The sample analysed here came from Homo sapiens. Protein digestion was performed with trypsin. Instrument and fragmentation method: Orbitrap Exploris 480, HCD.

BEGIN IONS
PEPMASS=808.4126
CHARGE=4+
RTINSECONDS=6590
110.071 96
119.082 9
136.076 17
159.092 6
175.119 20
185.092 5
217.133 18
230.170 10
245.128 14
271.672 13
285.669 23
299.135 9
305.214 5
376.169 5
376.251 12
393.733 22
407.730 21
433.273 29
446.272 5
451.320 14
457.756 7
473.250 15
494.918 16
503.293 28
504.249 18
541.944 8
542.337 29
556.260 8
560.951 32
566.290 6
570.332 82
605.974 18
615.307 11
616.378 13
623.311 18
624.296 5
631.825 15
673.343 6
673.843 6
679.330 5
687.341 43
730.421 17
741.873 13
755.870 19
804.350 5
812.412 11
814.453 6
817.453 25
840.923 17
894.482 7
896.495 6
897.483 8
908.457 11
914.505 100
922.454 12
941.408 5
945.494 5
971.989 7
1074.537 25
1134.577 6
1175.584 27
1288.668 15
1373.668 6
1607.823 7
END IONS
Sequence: (tmtpro)-AGHPFMWNQHLGYVLTC(cam)PSNLGTGLR
How sure: almost certain
Mods: a TMTpro tag on the N-terminus and carbamidomethylation on C17 | Precursor mass error: -0.8 ppm | Intensity explained: 83% | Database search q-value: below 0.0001 | Measured neutral mass: 3229.621 Da
Fragment annotation: 175.12 [y(1)]; 446.27 [y(4)]; 503.29 [y(5)]; 616.38 [y(6)]; 730.42 [y(7)]; 817.45 [y(8)]; 914.51 [y(9)]; 457.76 [y(9)++]; 1074.54 [y(10)]; 1175.58 [y(11)]; 1288.67 [y(12)]; 1607.82 [y(15)]; 376.25 [b(1)]; 433.27 [b(2)]; 570.33 [b(3)]; 285.67 [b(3)++]; 814.45 [b(5)]; 407.73 [b(5)++]; 945.49 [b(6)]; 473.25 [b(6)++]; 566.29 [b(7)++]; 623.31 [b(8)++]; 1373.67 [b(9)]; 687.34 [b(9)++]; 755.87 [b(10)++]; 504.25 [b(10)+++]; 812.41 [b(11)++]; 541.94 [b(11)+++]; 840.92 [b(12)++]; 560.95 [b(12)+++]; 922.45 [b(13)++]; 615.31 [b(13)+++]; 971.99 [b(14)++]; 896.50 [y(9)-H2O]; 897.48 [y(9)-NH3]; 1134.58 [y(20)-H2O++]; 542.34 [a(3)]; 185.09 [int PS]; 217.13 [int PF-CO]; 245.13 [int PF]; 299.14 [int PSN]; 376.17 [int PFM]; 804.35 [int PFMWNQ]; 110.07 [immonium H]; 136.08 [immonium Y]; 159.09 [immonium W]; 305.21 [whole tag]